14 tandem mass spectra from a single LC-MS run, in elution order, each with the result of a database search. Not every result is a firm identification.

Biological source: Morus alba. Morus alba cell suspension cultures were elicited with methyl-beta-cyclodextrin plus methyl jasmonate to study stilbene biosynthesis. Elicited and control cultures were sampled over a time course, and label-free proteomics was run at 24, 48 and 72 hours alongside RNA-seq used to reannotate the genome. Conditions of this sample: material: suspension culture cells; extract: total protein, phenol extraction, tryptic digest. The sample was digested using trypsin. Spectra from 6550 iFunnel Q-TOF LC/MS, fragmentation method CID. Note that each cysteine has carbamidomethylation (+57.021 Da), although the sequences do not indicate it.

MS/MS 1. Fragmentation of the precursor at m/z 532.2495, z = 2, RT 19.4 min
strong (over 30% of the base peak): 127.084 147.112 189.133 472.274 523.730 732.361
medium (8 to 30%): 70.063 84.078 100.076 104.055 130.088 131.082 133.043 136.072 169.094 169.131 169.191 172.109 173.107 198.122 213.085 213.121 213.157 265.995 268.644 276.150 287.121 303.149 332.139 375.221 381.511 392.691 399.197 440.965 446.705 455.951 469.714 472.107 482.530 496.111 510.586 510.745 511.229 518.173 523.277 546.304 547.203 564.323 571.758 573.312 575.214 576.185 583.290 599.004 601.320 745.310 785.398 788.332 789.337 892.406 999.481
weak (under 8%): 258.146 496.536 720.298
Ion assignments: imm(P) 70.063; imm(M) 104.055; y1-NH3 130.088; imm(C(cam)) 133.043; y1 147.112; b1 172.109; y2-H2O 258.146; y2 276.150; b2 332.139; y3 375.221; y7^2+ 446.705; y4 472.274; int CMEP 518.173; p-NH3^2+ 523.730; y5 601.320; y6 732.361; b6 788.332; y7 892.406
Peptide: (carb)-KCMEPVEK
Estimated probability: 0.55
Could also be: K(carb)CMEPVEK [0.35]
These differ only in where the modification sits.

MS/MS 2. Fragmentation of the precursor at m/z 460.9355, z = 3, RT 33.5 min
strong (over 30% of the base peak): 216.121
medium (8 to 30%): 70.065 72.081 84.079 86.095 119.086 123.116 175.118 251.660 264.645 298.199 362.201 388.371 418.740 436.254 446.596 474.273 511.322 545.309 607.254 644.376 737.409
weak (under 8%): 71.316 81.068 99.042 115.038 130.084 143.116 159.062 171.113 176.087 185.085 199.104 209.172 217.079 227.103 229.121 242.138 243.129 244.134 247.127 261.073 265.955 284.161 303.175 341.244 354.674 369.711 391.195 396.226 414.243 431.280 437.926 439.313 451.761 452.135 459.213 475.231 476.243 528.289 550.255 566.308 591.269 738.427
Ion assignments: imm(P) 70.065; imm(V) 72.081; imm(K-NH3) 84.079; imm(L/I) 86.095; y1 175.118; y4-NH3^2+ 264.645; y2 303.175; b8^2+ 418.740; y3 474.273; b5 511.322; y4-NH3 528.289; y4 545.309; y5 644.376; b7 737.409
Peptide: KPATLPEVAK(carb)QR
Estimated probability: 0.90
Intensity explained: 33%; Backbone bonds with an ion: 6 of 11

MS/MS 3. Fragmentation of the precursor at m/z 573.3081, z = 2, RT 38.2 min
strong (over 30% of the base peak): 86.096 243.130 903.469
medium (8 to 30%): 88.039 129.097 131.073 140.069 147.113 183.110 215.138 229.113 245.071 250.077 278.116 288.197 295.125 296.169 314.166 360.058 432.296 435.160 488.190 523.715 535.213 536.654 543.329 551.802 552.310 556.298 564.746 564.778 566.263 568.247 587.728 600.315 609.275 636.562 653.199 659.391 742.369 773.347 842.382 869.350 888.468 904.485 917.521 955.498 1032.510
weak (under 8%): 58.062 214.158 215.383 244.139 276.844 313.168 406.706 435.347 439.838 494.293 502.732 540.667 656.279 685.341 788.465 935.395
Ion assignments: imm(L/I) 86.096; imm(D) 88.039; y1 147.113; a2 215.138; b2 243.130; p-NH3^2+ 564.778; b5-H2O 568.247; y5 659.391; y7 903.469; y8 1032.510
Peptide: IEDEVEK(carb)LK
Estimated probability: 0.80
Could also be: IEDEVEKLK(carb) [0.05]
These differ only in where the modification sits.

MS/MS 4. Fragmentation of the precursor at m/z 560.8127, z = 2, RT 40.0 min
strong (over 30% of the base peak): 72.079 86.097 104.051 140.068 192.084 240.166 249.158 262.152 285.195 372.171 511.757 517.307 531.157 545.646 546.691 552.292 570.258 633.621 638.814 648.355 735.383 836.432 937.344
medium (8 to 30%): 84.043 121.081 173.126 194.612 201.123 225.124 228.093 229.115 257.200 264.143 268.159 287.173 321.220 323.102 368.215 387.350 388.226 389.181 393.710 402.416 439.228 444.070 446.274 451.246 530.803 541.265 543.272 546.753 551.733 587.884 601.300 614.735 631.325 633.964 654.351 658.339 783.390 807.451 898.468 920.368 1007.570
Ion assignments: imm(L/I) 86.097; imm(M) 104.051; a2 257.200; y2 262.152; b2 285.195; y4 446.274; y5 517.307; y6-NH3 631.325; y6 648.355; y7 735.383; y8 836.432
Peptide: K(carb)ITSMAIASR
Estimated probability: 0.90
Intensity explained: 23%; Backbone bonds with an ion: 6 of 9

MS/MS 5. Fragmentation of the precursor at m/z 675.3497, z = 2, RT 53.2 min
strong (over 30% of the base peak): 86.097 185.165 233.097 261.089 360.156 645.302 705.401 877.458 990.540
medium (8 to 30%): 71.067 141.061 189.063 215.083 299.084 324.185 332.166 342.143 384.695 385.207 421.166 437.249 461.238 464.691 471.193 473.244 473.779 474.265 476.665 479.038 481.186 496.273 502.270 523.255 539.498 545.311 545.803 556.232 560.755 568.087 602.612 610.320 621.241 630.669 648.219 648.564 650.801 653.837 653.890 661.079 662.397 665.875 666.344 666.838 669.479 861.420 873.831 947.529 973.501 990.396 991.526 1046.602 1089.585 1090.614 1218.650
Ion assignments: imm(L/I) 86.097; a2 233.097; b2 261.089; a3 332.166; b3-H2O 342.143; b3 360.156; int VIGD 385.207; y3 437.249; b4 473.244; y9^2+ 545.311; b6 645.302; p-H2O^2+ 666.344; p-NH3^2+ 666.838; y5 705.401; y7 877.458; y8-NH3 973.501; y8 990.540; y9 1089.585; y10 1218.650
Peptide: MEVIGDPK(carb)YVR
Estimated probability: 0.85
Intensity explained: 49%; Backbone bonds with an ion: 6 of 10

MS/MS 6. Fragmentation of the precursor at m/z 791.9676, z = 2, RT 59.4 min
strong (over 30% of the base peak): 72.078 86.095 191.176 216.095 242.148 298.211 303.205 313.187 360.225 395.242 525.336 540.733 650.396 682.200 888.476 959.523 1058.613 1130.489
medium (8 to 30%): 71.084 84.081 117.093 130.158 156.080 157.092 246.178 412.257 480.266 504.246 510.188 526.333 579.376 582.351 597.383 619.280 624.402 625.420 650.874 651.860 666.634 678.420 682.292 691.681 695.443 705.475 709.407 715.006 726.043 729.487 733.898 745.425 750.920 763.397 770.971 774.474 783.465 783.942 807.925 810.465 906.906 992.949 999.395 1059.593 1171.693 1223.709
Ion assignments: imm(V) 72.078; imm(K-NH3) 84.081; imm(L/I) 86.095; y2 246.178; y3 360.225; b4 412.257; y10^2+ 480.266; b5 525.336; b6 624.402; b7-NH3 678.420; b7 695.443; p-NH3^2+ 783.465; y9 888.476; y10 959.523; y11 1058.613; y12 1171.693; b13 1223.709
Peptide: LAVQLVAGGSGVK(carb)NVK
Estimated probability: 0.35

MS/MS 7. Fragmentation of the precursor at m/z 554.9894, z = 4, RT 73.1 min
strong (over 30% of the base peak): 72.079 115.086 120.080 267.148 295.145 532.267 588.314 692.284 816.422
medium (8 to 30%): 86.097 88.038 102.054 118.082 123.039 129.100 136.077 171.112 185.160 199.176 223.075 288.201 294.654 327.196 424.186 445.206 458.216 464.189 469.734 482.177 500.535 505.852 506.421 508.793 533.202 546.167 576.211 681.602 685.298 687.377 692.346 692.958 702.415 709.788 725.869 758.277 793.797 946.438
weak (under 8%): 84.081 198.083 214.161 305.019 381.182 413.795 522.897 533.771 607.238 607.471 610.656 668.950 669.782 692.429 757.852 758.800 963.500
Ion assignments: nothing assigned
Peptide: not identified

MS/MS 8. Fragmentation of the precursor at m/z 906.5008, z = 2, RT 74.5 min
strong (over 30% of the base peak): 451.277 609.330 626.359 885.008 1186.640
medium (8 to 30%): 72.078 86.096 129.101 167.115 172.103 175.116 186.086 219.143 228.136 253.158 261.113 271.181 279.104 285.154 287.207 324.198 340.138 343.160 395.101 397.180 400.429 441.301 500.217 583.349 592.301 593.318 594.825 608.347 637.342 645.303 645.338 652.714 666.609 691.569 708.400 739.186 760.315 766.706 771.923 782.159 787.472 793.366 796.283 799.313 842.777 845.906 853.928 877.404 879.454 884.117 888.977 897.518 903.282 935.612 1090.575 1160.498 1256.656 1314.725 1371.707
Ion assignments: imm(V) 72.078; imm(L/I) 86.096; a2 129.101; y1 175.116; b6-H2O 608.347; b6-NH3 609.330; b6 626.359; y5 637.342; y13^2+ 771.923; y7 879.454; y10 1186.640; y11 1314.725; y12 1371.707
Peptide: VGLK(carb)GQPPIIEGELYR
Estimated probability: 0.30
Could also be: (carb)-VGLKGQPPIIEGELYR [0.05]
These differ only in where the modification sits.

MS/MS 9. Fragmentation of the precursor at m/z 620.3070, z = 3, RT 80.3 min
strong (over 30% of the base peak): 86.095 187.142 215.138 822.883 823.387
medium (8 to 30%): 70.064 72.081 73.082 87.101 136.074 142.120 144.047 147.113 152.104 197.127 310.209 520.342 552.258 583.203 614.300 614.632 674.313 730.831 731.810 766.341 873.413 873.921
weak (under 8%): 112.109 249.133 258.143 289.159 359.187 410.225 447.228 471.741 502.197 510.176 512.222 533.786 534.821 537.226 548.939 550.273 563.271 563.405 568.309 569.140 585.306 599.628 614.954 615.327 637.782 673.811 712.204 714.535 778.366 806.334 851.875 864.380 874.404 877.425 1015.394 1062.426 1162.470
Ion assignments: nothing assigned
Peptide: not identified

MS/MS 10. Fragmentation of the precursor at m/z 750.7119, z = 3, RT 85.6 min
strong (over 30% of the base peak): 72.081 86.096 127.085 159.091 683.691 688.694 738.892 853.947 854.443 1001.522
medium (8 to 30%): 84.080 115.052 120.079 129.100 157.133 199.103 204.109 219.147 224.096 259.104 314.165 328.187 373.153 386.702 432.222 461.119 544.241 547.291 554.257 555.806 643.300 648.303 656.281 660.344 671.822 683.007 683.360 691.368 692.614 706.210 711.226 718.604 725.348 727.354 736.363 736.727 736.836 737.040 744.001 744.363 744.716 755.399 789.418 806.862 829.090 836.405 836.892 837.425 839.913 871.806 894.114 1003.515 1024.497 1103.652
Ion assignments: nothing assigned
Peptide: unknown

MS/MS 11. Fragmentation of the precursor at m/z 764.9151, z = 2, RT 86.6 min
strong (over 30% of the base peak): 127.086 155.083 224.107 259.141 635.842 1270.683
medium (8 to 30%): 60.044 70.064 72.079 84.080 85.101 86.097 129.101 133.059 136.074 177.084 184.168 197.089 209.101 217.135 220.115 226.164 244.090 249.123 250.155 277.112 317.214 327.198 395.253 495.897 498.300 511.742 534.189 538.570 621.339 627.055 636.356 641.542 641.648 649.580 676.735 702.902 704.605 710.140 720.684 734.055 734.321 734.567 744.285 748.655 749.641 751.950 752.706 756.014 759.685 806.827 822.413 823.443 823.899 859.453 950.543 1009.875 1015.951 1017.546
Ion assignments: nothing assigned
Peptide: none found

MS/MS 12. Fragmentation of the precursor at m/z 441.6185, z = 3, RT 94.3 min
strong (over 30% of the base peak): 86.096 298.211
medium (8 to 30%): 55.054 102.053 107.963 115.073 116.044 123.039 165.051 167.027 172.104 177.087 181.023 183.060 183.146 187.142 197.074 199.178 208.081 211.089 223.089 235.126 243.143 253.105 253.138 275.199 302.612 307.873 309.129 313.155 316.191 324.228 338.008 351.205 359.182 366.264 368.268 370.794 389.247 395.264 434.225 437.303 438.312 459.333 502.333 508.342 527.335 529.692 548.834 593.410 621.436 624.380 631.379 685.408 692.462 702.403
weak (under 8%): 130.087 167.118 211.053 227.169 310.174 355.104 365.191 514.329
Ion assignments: imm(L/I) 86.096; y1-NH3 130.087; a2 199.178; b3 298.211; y5^2+ 316.191; int PIL 324.228; y3 389.247; b4 395.264; y4 502.333; b5 508.342; y10^2+ 548.834; b6 621.436; y5 631.379; b7 692.462; y6 702.403
Peptide: LIAPILAELAK(carb)K
Estimated probability: 0.55
Could also be: LIAPILAELAKK(carb) [0.30]
These differ only in where the modification sits.

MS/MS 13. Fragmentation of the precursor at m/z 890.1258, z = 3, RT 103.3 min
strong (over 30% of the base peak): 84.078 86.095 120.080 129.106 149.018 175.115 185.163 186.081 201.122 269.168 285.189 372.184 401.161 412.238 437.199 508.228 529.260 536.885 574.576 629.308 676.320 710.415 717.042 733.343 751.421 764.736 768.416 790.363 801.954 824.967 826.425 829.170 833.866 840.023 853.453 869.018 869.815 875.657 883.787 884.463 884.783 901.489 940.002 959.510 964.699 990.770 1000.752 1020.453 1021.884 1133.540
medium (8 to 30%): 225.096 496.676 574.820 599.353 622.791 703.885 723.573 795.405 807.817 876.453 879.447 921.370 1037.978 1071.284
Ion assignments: imm(L/I) 86.095; y1 175.115; b2 285.189; y3 437.199; y4 508.228; b4 529.260; y12-H2O^2+ 622.791; y6 676.320; b12^2+ 703.885; y7 733.343; b13^2+ 768.416; y8 790.363; b14^2+ 824.967; b7 826.425; p-NH3^3+ 884.463; b16^2+ 940.002; b17-H2O^2+ 959.510; y10 1020.453; y11 1133.540
Peptide: (carb)-IKEDPSLKPILEEIETGGPAAMMR
Estimated probability: 0.30
Could also be: IK(carb)EDPSLKPILEEIETGGPAAMMR [0.10]
These differ only in where the modification sits.

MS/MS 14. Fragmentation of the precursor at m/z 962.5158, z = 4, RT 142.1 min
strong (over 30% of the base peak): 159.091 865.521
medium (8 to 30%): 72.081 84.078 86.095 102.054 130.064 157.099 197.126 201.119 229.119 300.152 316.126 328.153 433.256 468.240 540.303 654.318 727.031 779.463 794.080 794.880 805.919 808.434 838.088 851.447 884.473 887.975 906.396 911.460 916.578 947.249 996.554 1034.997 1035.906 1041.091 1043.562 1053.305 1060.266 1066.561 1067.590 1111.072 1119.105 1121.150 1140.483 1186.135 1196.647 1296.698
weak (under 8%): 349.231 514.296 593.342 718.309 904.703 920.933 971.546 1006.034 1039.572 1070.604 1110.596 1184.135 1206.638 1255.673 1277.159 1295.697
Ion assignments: imm(V) 72.081; imm(L/I) 86.095; imm(E) 102.054; imm(W) 159.091; int PV 197.126; int EV 229.119; a3 300.152; int EW 316.126; b3 328.153; y7^2+ 433.256; b5 540.303; y13^2+ 805.919; b21^3+ 808.434; b22^3+ 851.447; y7 865.521; b23^3+ 884.473; b8 971.546; y8 996.554; y9 1067.590; b9 1070.604; b20-NH3^2+ 1110.596; b20^2+ 1119.105; y10 1196.647; y11 1295.697; y11 isotope 1296.698
Peptide: TPEVIFLK(carb)VDVDELKPVAAEWEVEAMPTFLFLK
Estimated probability: 0.35